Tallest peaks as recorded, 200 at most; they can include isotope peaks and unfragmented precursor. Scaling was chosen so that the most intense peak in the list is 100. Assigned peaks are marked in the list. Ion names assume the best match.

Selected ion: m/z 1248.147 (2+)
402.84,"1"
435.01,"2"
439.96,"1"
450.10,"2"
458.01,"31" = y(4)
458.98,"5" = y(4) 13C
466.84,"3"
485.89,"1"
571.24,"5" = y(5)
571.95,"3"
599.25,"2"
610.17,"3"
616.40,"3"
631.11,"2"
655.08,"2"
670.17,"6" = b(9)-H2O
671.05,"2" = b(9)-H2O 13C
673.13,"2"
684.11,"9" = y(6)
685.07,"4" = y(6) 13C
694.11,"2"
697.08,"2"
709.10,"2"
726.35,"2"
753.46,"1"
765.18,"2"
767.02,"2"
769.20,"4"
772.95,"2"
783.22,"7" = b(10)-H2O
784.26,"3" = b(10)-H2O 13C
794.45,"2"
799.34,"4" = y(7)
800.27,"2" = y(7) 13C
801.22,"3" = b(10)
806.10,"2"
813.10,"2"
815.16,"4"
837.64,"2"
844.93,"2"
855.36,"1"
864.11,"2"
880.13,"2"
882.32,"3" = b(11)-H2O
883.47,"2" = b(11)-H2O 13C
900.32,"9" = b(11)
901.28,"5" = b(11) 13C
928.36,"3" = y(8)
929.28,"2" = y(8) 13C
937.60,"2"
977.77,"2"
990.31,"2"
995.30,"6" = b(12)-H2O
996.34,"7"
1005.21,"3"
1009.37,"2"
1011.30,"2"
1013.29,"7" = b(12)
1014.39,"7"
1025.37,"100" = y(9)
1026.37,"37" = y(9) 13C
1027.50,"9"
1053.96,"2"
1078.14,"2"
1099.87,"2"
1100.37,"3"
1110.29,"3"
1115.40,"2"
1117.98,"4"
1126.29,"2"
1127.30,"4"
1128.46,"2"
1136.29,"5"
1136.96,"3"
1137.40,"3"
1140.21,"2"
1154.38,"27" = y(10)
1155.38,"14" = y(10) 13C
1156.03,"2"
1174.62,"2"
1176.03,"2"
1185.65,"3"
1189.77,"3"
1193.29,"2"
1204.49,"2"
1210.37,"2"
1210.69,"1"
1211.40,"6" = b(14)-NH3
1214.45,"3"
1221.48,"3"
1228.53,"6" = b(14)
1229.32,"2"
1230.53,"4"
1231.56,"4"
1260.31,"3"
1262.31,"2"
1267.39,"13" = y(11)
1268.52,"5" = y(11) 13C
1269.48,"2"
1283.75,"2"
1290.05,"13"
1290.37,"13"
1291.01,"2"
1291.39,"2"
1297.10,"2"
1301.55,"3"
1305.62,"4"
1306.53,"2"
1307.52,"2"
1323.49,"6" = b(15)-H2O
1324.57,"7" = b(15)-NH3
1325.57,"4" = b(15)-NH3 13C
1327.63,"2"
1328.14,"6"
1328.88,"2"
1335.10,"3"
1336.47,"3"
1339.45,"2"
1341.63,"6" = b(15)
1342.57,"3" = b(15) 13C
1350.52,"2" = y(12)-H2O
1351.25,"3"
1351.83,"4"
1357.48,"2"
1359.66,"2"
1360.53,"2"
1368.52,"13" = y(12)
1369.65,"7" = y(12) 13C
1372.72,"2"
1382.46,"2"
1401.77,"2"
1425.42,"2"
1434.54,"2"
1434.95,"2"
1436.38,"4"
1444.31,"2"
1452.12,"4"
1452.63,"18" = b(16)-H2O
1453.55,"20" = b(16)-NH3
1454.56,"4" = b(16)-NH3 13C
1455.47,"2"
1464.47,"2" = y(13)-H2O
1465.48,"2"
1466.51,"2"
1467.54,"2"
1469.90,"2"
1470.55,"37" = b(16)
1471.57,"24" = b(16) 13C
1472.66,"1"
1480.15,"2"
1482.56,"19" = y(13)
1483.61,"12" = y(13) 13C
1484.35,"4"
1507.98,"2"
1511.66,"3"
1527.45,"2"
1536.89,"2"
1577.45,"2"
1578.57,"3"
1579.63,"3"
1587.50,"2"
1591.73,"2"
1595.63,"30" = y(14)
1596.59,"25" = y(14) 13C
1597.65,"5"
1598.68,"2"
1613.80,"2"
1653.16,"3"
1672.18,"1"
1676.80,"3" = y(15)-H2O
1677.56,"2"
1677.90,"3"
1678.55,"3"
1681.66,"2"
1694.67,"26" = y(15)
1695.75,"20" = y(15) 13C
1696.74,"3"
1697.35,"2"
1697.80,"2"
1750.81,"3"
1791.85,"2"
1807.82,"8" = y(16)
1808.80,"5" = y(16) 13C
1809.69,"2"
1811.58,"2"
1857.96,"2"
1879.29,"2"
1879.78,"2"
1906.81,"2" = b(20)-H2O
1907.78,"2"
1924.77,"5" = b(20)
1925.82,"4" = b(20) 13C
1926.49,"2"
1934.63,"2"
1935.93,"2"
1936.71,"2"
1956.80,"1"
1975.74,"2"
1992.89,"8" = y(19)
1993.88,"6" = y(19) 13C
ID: GGSGMLGGAIVLNTLEPEDLIPEGR
Assignment confidence: 0.50
Competing matches: GGSGMLGGAIVLNTLEPEDIIPEGR (0.50)
The sequence fits with Ile and with Leu.
Precursor neutral mass: 2494.279 Da

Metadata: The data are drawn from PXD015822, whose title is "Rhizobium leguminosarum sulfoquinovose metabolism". Sample origin: Rhizobium cf. leguminosarum. Recorded for this sample: material: whole cell lysate; treatment: sulfoquinovose. Protease used: trypsin. MS instrument: LTQ Orbitrap Elite | fragmentation: CID. Fragment masses are of low resolution, good to about 0.5 m/z.